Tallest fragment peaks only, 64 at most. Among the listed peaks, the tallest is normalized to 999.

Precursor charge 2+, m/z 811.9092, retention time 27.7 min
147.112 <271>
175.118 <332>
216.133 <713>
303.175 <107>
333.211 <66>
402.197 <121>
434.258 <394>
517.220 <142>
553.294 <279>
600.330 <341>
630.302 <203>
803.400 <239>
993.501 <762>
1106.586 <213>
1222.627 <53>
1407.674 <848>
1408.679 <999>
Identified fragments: 147.11 is y1 +K, 333.21 is y3 +SV, 434.26 is y4 +T, 993.50 is y9, 1106.59 is y10 +I, 1407.67 is y13 +GED, 216.13 is b2 +SK, 402.20 is b4 +GE, 517.22 is b5 +D, 630.30 is b6 +I, 1408.68 is y13 isotope
Match: SKGEDISEETITSVK 99%
PTMs: none
Bond coverage: 7 of 14
Residues whose order the peaks leave open: S1-K2, G3-E4, S7-I11, S13-V14

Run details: The sample: organism: Homo sapiens; material: dental calculus (archaeological); extract: SP3 protein extraction, trypsin digest. Protein digestion was performed with trypsin. Tandem mass spectra were obtained on Q Exactive.